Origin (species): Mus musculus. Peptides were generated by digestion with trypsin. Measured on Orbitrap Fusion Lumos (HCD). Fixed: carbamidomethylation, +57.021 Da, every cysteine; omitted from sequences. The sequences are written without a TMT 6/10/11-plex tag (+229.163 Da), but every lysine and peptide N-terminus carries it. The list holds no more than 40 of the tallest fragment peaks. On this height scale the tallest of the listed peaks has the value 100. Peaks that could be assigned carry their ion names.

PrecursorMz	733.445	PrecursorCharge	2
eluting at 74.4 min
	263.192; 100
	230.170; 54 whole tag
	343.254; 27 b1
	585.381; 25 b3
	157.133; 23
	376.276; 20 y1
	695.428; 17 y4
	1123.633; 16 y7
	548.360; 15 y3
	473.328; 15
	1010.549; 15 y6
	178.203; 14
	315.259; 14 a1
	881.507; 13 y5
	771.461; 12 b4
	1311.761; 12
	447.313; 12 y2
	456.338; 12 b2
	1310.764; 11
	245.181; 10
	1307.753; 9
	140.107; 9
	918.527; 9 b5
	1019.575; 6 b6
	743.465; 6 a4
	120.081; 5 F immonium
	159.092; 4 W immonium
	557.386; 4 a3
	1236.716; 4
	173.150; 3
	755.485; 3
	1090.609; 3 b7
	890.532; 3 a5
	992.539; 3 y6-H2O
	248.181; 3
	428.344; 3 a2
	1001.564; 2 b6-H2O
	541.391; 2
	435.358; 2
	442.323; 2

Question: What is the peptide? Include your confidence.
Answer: IIEWFTAK 99%

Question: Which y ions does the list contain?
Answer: y1, y2, y3, y4, y5, y6 and y7.